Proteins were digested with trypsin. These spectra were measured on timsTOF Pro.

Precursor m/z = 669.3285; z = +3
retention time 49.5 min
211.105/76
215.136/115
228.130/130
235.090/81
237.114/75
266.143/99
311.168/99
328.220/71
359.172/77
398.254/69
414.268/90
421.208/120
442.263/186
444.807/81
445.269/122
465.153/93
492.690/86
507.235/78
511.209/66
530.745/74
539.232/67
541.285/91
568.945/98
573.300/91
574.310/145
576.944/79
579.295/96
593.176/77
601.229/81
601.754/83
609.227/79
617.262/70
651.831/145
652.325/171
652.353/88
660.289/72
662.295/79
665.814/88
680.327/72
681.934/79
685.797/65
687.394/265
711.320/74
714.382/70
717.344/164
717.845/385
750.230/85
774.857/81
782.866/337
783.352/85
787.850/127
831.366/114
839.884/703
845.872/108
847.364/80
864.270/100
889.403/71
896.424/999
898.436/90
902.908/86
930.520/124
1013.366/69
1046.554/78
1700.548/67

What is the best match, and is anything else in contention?
TILNMMEENDKLENIAK, 0.99

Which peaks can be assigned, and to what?
b2 = 215.136; internal LN = 228.130; b3 = 328.220; internal LNM = 359.172; a4 = 414.268; b4 = 442.263; y4 = 445.269; b5 = 573.300; y5 = 574.310; y11^2+ = 651.831; b11^2+ = 660.289; y6 = 687.394; y12^2+ = 717.344; y13^2+ = 782.866; y14-NH3^2+ = 831.366; y14^2+ = 839.884; y15^2+ = 896.424; y8 = 930.520

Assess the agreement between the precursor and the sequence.
Computed m/z 669.3359, giving -11.1 ppm error.

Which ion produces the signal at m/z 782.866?
m/z 782.866 is due to y13^2+, that is, the last 13 residues (MMEENDKLENIAK), charge 2+.

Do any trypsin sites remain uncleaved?
Cleavage did not occur after K11; the total is 1.